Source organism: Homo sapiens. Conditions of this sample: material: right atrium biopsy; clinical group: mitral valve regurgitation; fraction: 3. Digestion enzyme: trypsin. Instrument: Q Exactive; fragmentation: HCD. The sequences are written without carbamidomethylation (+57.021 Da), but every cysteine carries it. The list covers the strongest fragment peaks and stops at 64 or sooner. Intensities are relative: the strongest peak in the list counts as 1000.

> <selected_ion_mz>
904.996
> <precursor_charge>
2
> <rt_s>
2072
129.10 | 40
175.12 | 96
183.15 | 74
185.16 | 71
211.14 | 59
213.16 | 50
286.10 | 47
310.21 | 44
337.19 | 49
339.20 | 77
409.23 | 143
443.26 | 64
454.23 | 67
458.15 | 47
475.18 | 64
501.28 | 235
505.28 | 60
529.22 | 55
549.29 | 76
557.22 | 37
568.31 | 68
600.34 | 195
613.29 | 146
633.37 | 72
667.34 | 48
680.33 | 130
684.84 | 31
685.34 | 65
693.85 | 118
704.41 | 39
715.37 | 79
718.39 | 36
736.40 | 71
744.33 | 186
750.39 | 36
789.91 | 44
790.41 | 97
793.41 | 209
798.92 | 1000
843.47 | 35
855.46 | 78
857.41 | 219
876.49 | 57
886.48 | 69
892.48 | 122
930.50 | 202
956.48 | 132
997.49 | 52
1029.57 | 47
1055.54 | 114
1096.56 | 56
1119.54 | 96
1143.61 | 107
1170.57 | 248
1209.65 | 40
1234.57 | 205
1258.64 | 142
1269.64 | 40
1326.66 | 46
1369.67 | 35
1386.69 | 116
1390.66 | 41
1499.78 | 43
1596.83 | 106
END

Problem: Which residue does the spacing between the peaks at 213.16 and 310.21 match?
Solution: Observed difference: 97.05. Matching residue: proline (P). Residue mass: 97.05.

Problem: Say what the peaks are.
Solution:
y1 +R: 175.12
y4 +PQT: 501.28
y5 +V: 600.34
y6 +D: 715.37
y7 +K: 843.47
y8 +S: 930.50
y9 +V: 1029.57
y10 +N: 1143.61
y11 +D: 1258.64
y12 +Q: 1386.69
y12²⁺: 693.85
y13 +I: 1499.78
y13²⁺: 750.39
y14 +P: 1596.83
y14²⁺: 798.92
y15²⁺ +L: 855.46
b2 +VL: 213.16
b3 +P: 310.21
b11: 1209.65
y12-NH3: 1369.67
y12-H2O²⁺: 684.84
y12-NH3²⁺: 685.34
y14-H2O²⁺: 789.91
y14-NH3²⁺: 790.41
a2: 185.16
internal LP-CO: 183.15
internal LP: 211.14
internal PIQ: 339.20
internal PIQD: 454.23
internal PIQDNV: 667.34

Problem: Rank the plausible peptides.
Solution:
1. VLPIQDNVSKDVPQTR (99%)
Probable second peptide in the scan: SSENGVDYVIMGM[Oxidation]PHR [z=2] - y3 409.23, b5 475.18, y5 613.29, y6 744.33, y7 857.41, y8 956.48, y9 1119.54, y10 1234.57, y12 1390.66